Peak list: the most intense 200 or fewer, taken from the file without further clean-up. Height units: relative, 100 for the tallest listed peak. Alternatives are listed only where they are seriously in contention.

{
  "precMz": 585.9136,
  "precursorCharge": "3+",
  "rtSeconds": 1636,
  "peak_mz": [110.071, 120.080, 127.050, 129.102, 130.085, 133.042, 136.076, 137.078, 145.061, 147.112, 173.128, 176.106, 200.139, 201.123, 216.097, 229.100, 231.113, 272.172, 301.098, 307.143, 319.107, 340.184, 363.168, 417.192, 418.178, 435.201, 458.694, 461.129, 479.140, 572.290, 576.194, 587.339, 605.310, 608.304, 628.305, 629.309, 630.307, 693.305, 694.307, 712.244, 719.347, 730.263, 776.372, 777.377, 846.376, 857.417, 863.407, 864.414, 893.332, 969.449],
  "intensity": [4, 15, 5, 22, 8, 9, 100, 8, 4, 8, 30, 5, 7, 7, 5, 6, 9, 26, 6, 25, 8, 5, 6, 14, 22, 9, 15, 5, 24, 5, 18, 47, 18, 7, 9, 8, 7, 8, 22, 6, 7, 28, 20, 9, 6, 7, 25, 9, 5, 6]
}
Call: C(cam)GTC(cam)PPGYSGNGIQC(cam)K [almost certain]
PTMs: carbamidomethylation on C1, carbamidomethylation on C4 and carbamidomethylation on C15
Elemental formula: C70H110N22O25S3
Theoretical neutral mass: 1754.7175 Da
Precursor neutral mass: 1754.719 Da
Order taken from the database: C1-T3, P6-G7, G12-I13
Assigned peaks: [(127.050, "internal-SG-18"), (129.102, "y1-18"), (130.085, "y1-17"), (133.042, "a1"), (136.076, "Imm-Y"), (137.078, "Imm-Y iso1"), (145.061, "internal-SG"), (147.112, "y1"), (301.098, "b3-18"), (307.143, "y2"), (319.107, "b3"), (417.192, "y3-18"), (418.178, "y3-17"), (435.201, "y3"), (461.129, "b4-18"), (479.140, "b4"), (576.194, "b5"), (605.310, "y5"), (712.244, "b7-18"), (719.347, "y6"), (730.263, "b7"), (776.372, "y7"), (777.377, "y7 iso1"), (846.376, "y8-17"), (863.407, "y8"), (864.414, "y8 iso1"), (893.332, "b8")]

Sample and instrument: Taxon: Canis lupus familiaris. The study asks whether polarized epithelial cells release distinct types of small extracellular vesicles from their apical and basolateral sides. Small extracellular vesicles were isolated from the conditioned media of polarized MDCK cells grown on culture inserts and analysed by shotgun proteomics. The protease used was trypsin. The mass spectrometer was Q Exactive.